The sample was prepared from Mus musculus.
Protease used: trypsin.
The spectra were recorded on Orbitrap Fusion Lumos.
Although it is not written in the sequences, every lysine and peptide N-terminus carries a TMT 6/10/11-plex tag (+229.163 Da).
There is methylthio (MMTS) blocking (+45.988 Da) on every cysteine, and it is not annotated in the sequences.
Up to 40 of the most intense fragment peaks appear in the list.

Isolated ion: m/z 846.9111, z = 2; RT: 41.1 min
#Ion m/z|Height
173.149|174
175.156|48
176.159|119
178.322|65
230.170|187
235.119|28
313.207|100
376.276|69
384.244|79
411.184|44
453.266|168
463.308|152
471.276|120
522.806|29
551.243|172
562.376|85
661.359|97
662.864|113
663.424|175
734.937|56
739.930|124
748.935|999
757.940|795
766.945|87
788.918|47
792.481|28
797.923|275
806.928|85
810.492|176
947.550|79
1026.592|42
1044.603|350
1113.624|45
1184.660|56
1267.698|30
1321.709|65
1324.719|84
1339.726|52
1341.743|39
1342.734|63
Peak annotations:
230.17 → cleaved tag
376.28 → y1
384.24 → b2-98
411.18 → b1
463.31 → y2
522.81 → y7(2+)
551.24 → b3-98
562.38 → y3
663.42 → y4
792.48 → y5-18
797.92 → precursor-98(2+)
810.49 → y5
947.55 → y6
1026.59 → y7-18
1044.60 → y7
1113.62 → y8-98
1184.66 → y9-98
Potential peptides:
#1 T[Phospho]AS[Phospho]PHFTVSK: 0.99
Modified residues: phosphorylation on T1 and phosphorylation on S3
Formula: C64[13C]8H117N15[15N]2O25P2
Calculated monoisotopic mass: 1691.8091 Da
Mass error: -0.8 ppm
Intensity explained: 36%
Bond coverage: 8 of 9
Protein: Titin (Ttn, A2ASS6)
Location: 812-821
Residues the ladder does not order: A2-S3